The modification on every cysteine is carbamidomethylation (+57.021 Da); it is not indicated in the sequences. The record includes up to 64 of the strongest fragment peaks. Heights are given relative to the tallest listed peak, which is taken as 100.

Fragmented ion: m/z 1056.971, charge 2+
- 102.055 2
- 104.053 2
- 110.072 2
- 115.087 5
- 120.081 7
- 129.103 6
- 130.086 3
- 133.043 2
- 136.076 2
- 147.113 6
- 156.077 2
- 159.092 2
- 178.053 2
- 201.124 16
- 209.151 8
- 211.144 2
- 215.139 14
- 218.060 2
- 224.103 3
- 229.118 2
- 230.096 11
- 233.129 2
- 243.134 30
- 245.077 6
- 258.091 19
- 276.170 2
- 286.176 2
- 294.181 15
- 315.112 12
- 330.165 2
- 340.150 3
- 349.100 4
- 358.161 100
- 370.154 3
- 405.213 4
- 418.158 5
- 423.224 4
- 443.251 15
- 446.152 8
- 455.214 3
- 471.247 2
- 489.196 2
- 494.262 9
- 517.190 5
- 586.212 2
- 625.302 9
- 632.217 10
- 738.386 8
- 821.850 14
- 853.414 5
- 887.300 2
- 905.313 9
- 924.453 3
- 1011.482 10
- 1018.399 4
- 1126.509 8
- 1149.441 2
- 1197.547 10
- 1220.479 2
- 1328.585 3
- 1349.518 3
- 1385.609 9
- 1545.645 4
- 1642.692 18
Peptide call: LEDIPCGMADSADIMAEFK
Chance of being right: 99%
PTMs: only the fixed ones
Molecular formula: C89H141N21O32S3
Calculated monoisotopic mass: 2111.9214 Da
Observed mass: 2111.927 Da
Order not shown by the fragments: L1-E2
Explained peaks: 102.055 Imm-E, 104.053 Imm-M, 120.081 Imm-F, 129.103 y1-H2O, 130.086 y1-NH3, 133.043 Imm-C(cam), 147.113 y1, 201.124 internal-DI-CO, 211.144 internal-IP, 215.139 a2, 218.060 internal-CG, 229.118 internal-DI, 230.096 internal-PC-CO, 243.134 b2, 245.077 internal-ED, 258.091 internal-PC, 276.170 y2-H2O, 294.181 y2, 315.112 internal-PCG, 330.165 a3, 340.150 b3-H2O, 349.100 internal-CGM, 358.161 b3, 405.213 y3-H2O, 423.224 y3, 443.251 a4, 446.152 internal-PCGM, 455.214 internal-EDIP, 471.247 b4, 494.262 y4, 517.190 internal-PCGMA, 625.302 y5, 632.217 internal-PCGMAD, 738.386 y6, 821.850 y15++, 853.414 y7, 924.453 y8, 1011.482 y9, 1126.509 y10, 1197.547 y11, 1328.585 y12, 1385.609 y13, 1545.645 y14, 1642.692 y15

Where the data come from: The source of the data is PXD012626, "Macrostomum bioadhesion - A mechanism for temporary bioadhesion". Material from Macrostomum lignano was analysed. Recorded for this sample: strain: DV1; material: tail tissue; extract: deglycosylated. The protein sample was treated with trypsin for digestion. Precursors were fragmented using HCD; instrument: Q Exactive.